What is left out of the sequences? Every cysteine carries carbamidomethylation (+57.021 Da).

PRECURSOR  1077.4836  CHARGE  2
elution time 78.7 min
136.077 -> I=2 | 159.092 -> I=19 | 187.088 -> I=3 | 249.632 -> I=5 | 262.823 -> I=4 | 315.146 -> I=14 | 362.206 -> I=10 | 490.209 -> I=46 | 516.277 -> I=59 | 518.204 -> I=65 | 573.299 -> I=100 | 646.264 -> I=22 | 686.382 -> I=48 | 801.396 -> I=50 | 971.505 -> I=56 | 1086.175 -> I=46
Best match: [Gln->pyro-Glu]-QGYWQFNM[Oxidation]EGLDLGPGSQK (0.90)
Formula: C96H136N24O31S
Theoretical neutral mass: 2152.9524 Da
Matched intensity: 89%
Protein's organism: Chlamydomonas reinhardtii
Order not shown by the fragments: Q1-W4, F6-E9, G10-L11, P15-G16, S17-K19
Explained peaks:
mz,ion
362.206,y3
516.277,y5
573.299,y6
686.382,y7
801.396,y8
971.505,y10
518.204,b4
646.264,b5
490.209,a4
315.146,internal-WQ
136.077,imm Y
159.092,imm W

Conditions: The sample comes from Chlamydomonas reinhardtii. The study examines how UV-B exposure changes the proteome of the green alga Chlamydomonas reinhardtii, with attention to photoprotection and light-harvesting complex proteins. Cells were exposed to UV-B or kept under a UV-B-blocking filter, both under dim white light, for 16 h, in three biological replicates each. Conditions of this sample: material: cells, membrane-enriched pellet; treatment: control (UV-B blocked); time: 16 h; medium: High Salt Medium. The digest was prepared with trypsin. The instrument was Q Exactive HF.